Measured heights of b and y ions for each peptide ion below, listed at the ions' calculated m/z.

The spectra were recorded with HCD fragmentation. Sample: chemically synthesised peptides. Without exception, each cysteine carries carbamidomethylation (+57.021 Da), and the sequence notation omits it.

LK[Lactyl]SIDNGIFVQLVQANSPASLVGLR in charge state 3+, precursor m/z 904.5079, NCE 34
• 175.119;238 [y1]
• 201.123;33 [b3++]
• 288.203;27 [y2]
• 314.207;294 [b2]
• 345.224;308 [y3]
• 400.711;39 [b7++]
• 401.239;192 [b3]
• 406.753;46 [y8++]
• 444.293;144 [y4]
• 457.253;226 [b8++]
• 514.324;34 [b4]
• 530.787;240 [b9++]
• 557.377;72 [y5]
• 580.322;126 [b10++]
• 629.350;39 [b5]
• 644.351;20 [b11++]
• 644.409;152 [y6]
• 700.893;53 [b12++]
• 715.446;90 [y7]
• 743.393;35 [b6]
• 800.415;330 [b7]
• 812.499;886 [y8]
• 899.531;422 [y9]
• 913.499;394 [b8]
• 1013.574;921 [y10]
• 1060.567;200 [b9]
• 1084.611;942 [y11]
• 1159.636;63 [b10]
• 1212.660;999 [b23++]
• 1212.670;999 [y12]
• 1287.694;73 [b11]
• 1311.738;450 [y13]
• 1400.778;35 [b12]
• 1424.822;149 [y14]
• 1552.881;109 [y15]
• 1651.949;20 [y16]

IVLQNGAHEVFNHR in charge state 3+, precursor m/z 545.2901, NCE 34
• 175.119;369 [y1]
• 213.160;570 [b2]
• 312.178;105 [y2]
• 326.244;19 [b3]
• 426.221;121 [y3]
• 469.733;230 [y7++]
• 505.252;49 [y8++]
• 533.763;129 [y9++]
• 573.289;307 [y4]
• 590.784;386 [y10++]
• 654.813;148 [y11++]
• 672.358;348 [y5]
• 711.355;999 [y12++]
• 760.889;238 [y13++]
• 801.400;473 [y6]
• 938.459;480 [y7]
• 1009.496;94 [y8]
• 1066.518;193 [y9]
• 1180.561;373 [y10]
• 1308.619;33 [y11]

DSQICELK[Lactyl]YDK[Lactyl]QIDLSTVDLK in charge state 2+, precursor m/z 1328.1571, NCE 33
• 147.113;642 [y1]
• 260.197;713 [y2]
• 331.125;734 [b3]
• 375.224;684 [y3]
• 444.209;597 [b4]
• 662.372;999 [y6]
• 775.456;454 [y7]
• 890.483;597 [y8]
• 1331.742;601 [y11]

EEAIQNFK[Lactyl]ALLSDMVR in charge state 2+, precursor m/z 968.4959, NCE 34
• 175.119;261 [y1]
• 259.092;420 [b2]
• 274.187;62 [y2]
• 330.130;647 [b3]
• 405.228;452 [y3]
• 443.214;82 [b4]
• 520.255;132 [y4]
• 552.272;11 [b9++]
• 571.272;43 [b5]
• 607.287;523 [y5]
• 685.315;25 [b6]
• 720.371;518 [y6]
• 832.384;33 [b7]
• 833.455;556 [y7]
• 904.492;999 [y8]
• 1032.500;13 [b8]
• 1103.537;11 [b9]
• 1104.608;897 [y9]
• 1216.621;14 [b10]
• 1251.677;592 [y10]
• 1365.719;878 [y11]
• 1493.778;718 [y12]
• 1606.862;86 [y13]
• 1677.899;34 [y14]

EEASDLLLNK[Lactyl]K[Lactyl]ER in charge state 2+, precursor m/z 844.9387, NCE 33
• 175.119;437 [y1]
• 259.092;253 [b2]
• 304.162;91 [y2]
• 330.130;46 [b3]
• 504.278;170 [y3]
• 532.189;72 [b5]
• 645.273;80 [b6]
• 704.394;201 [y4]
• 818.437;686 [y5]
• 931.521;999 [y6]
• 985.484;99 [b9]
• 1044.605;626 [y7]
• 1157.689;256 [y8]
• 1272.716;281 [y9]
• 1359.748;265 [y10]
• 1430.785;158 [y11]

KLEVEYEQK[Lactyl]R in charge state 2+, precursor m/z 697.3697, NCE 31
• 175.119;285 [y1]
• 242.186;254 [b2]
• 371.229;278 [b3]
• 375.235;202 [y2]
• 398.203;7 [y5++]
• 470.297;155 [b4]
• 503.294;203 [y3]
• 512.259;29 [y7++]
• 576.780;2 [y8++]
• 599.340;122 [b5]
• 632.336;261 [y4]
• 633.322;141 [y9++]
• 762.403;20 [b6]
• 795.400;593 [y5]
• 891.446;27 [b7]
• 924.442;812 [y6]
• 1019.504;31 [b8]
• 1023.511;628 [y7]
• 1152.553;999 [y8]
• 1219.620;27 [b9]
• 1265.637;559 [y9]

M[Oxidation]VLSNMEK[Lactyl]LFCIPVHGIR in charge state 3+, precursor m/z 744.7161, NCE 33
• 175.119;160 [y1]
• 241.645;28 [y4++]
• 247.111;257 [b2]
• 288.203;20 [y2]
• 339.706;70 [y6++]
• 345.224;106 [y3]
• 360.195;173 [b3]
• 447.227;19 [b4]
• 482.283;108 [y4]
• 511.238;32 [b8++]
• 581.352;31 [y5]
• 678.405;999 [y6]
• 692.311;34 [b6]
• 791.489;151 [y7]
• 821.353;37 [b7]
• 1134.553;27 [b9]

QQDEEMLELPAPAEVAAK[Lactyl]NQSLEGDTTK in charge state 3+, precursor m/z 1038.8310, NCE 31
• 147.113;493 [y1]
• 248.160;170 [y2]
• 257.124;120 [b2]
• 349.208;197 [y3]
• 372.151;71 [b3]
• 464.235;126 [y4]
• 521.257;972 [y5]
• 630.237;241 [b5]
• 646.820;115 [y11++]
• 650.299;661 [y6]
• 682.339;185 [y12++]
• 761.277;250 [b6]
• 763.383;320 [y7]
• 767.391;143 [y14++]
• 831.913;77 [y15++]
• 850.415;652 [y8]
• 874.361;123 [b7]
• 915.958;610 [y17++]
• 951.476;29 [y18++]
• 978.474;362 [y9]
• 1000.003;651 [y19++]
• 1003.404;686 [b8]
• 1056.545;515 [y20++]
• 1069.010;66 [b19++]
• 1092.517;999 [y10]
• 1116.488;808 [b9]
• 1284.578;264 [b11]
• 1292.633;496 [y11]
• 1297.618;61 [b23++]
• 1363.670;591 [y12]
• 1434.707;382 [y13]
• 1533.776;137 [y14]
• 1581.710;67 [b14]
• 1662.818;79 [y15]
• 1751.816;26 [b16]
• 1830.908;66 [y17]
• 1998.998;66 [y19]

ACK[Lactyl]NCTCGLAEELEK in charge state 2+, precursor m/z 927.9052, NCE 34
• 147.113;999 [y1]
• 276.155;483 [y2]
• 389.239;723 [y3]
• 518.282;702 [y4]
• 647.325;767 [y5]
• 718.362;718 [y6]
• 831.446;306 [y7]
• 888.467;922 [y8]
• 1423.619;448 [y12]

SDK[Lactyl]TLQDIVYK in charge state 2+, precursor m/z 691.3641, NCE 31
• 147.113;680 [y1]
• 203.066;152 [b2]
• 309.161;5 [b5++]
• 310.176;720 [y2]
• 373.190;38 [b6++]
• 403.182;903 [b3]
• 409.245;491 [y3]
• 439.753;20 [y7++]
• 487.245;32 [b8++]
• 504.230;273 [b4]
• 522.329;168 [y4]
• 590.335;178 [y9++]
• 617.314;94 [b5]
• 618.311;32 [b10++]
• 637.356;398 [y5]
• 647.848;33 [y10++]
• 745.373;43 [b6]
• 765.414;624 [y6]
• 860.400;76 [b7]
• 878.498;554 [y7]
• 973.484;6 [b8]
• 979.546;999 [y8]
• 1072.552;36 [b9]
• 1179.662;92 [y9]
• 1235.615;8 [b10]
• 1294.689;8 [y10]

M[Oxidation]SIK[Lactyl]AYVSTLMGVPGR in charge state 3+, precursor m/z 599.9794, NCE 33
• 175.119;138 [y1]
• 235.075;34 [b2]
• 310.160;33 [b5++]
• 329.193;209 [y3]
• 348.159;28 [b3]
• 428.262;63 [y4]
• 441.225;84 [b7++]
• 485.283;999 [y5]
• 548.275;69 [b4]
• 616.324;633 [y6]
• 619.312;120 [b5]
• 729.408;153 [y7]
• 782.375;189 [b6]
• 830.455;83 [y8]
• 881.444;106 [b7]
• 917.487;71 [y9]

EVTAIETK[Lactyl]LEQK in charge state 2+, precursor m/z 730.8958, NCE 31
• 147.113;391 [y1]
• 229.118;465 [b2]
• 275.171;187 [y2]
• 330.166;282 [b3]
• 401.203;229 [b4]
• 404.214;242 [y3]
• 409.735;27 [y6++]
• 514.287;179 [b5]
• 517.298;261 [y4]
• 530.798;73 [y8++]
• 566.316;21 [y9++]
• 643.330;11 [b6]
• 657.843;86 [b11++]
• 717.414;124 [y5]
• 818.462;514 [y6]
• 947.504;999 [y7]
• 1060.589;454 [y8]
• 1131.626;189 [y9]
• 1232.673;544 [y10]